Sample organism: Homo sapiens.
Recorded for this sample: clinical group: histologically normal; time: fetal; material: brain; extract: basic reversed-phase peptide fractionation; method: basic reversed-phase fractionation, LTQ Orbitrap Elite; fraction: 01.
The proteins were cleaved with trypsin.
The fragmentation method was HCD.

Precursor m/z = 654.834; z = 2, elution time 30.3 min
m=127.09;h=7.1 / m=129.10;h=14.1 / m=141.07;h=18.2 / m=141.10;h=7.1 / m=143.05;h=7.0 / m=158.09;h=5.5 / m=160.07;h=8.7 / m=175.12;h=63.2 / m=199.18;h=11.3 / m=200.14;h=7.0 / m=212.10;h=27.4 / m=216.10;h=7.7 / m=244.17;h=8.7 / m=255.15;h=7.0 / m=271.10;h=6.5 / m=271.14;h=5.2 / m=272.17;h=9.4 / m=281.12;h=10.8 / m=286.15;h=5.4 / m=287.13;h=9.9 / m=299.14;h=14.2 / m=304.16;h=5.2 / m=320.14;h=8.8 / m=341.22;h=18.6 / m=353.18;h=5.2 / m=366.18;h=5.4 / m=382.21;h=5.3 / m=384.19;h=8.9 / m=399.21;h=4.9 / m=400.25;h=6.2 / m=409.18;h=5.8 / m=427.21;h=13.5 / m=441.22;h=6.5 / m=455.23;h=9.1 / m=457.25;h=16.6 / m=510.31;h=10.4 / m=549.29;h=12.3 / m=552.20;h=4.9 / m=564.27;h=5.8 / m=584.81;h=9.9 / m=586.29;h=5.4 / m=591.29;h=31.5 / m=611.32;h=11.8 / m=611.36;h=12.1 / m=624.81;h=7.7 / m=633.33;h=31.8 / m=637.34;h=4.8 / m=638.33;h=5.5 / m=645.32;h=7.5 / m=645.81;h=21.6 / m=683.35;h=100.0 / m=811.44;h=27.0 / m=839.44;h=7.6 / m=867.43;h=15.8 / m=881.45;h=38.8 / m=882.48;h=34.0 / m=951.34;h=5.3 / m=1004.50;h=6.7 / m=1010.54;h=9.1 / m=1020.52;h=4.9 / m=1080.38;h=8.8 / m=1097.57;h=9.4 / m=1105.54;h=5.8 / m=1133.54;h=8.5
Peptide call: [+43.0058]-PASQAKPEGQPR
Match confidence: 99%
PTMs: carbamylation on the N-terminus | Monoisotopic mass: 1307.6582 Da | Share of listed intensity explained: 50% | Residues the ladder does not order: none
Peak labels:
mz,ion
141.07,b(1)
158.09,y(1)-NH3
175.12,y(1)
200.14,int. AK
212.10,b(2)
216.10,int. SQ
255.15,y(2)-NH3
271.14,a(3)
272.17,y(2)
281.12,b(3)-H2O
287.13,int. ASQ
299.14,b(3)
409.18,b(4)-H2O
455.23,b(9)²⁺
457.25,y(4)
549.29,y(10)²⁺
584.81,y(11)²⁺
586.29,y(5)
683.35,y(6)
811.44,y(7)
882.48,y(8)
1010.54,y(9)
1097.57,y(10)